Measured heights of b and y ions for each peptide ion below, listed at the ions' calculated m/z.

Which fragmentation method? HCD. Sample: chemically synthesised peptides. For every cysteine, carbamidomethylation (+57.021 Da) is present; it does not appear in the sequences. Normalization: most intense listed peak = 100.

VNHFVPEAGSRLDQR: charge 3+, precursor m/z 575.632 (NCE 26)
m/z 175.12 intensidad 42 (y1)
m/z 303.18 intensidad 100 (y2)
m/z 351.18 intensidad 25 (b3)
m/z 451.74 intensidad 34 (y8++)
m/z 498.25 intensidad 10 (b4)
m/z 531.29 intensidad 20 (y4)
m/z 564.79 intensidad 61 (y10++)
m/z 597.31 intensidad 17 (b5)
m/z 614.33 intensidad 38 (y11++)
m/z 687.86 intensidad 86 (y12++)
m/z 711.86 intensidad 64 (b13++)
m/z 756.39 intensidad 38 (y13++)
m/z 813.41 intensidad 39 (y14++)
m/z 902.48 intensidad 42 (y8)

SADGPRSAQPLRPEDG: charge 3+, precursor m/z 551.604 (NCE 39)
m/z 159.08 intensidad 45 (b2)
m/z 191.07 intensidad 4 (y2)
m/z 274.10 intensidad 8 (b3)
m/z 287.14 intensidad 2 (y5++)
m/z 392.20 intensidad 8 (y7++)
m/z 417.16 intensidad 22 (y4)
m/z 573.26 intensidad 13 (y5)
m/z 584.28 intensidad 9 (b6)
m/z 613.32 intensidad 2 (y11++)
m/z 618.83 intensidad 1 (b12++)
m/z 661.84 intensidad 16 (y12++)
m/z 671.31 intensidad 6 (b7)
m/z 686.35 intensidad 19 (y6)
m/z 690.35 intensidad 99 (y13++)
m/z 731.87 intensidad 1 (b14++)
m/z 742.35 intensidad 17 (b8)
m/z 747.87 intensidad 32 (y14++)
m/z 783.39 intensidad 100 (y15++)
m/z 783.40 intensidad 100 (y7)
m/z 789.39 intensidad 1 (b15++)
m/z 870.41 intensidad 10 (b9)
m/z 911.46 intensidad 4 (y8)
m/z 982.50 intensidad 4 (y9)
m/z 1069.53 intensidad 7 (y10)

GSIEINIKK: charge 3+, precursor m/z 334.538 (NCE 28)
m/z 145.06 intensidad 48 (b2)
m/z 147.11 intensidad 55 (y1)
m/z 251.67 intensidad 11 (y4++)
m/z 275.21 intensidad 82 (y2)
m/z 308.21 intensidad 26 (y5++)
m/z 372.73 intensidad 31 (y6++)
m/z 388.29 intensidad 38 (y3)
m/z 429.28 intensidad 17 (y7++)
m/z 502.33 intensidad 100 (y4)
m/z 615.42 intensidad 86 (y5)
m/z 744.46 intensidad 88 (y6)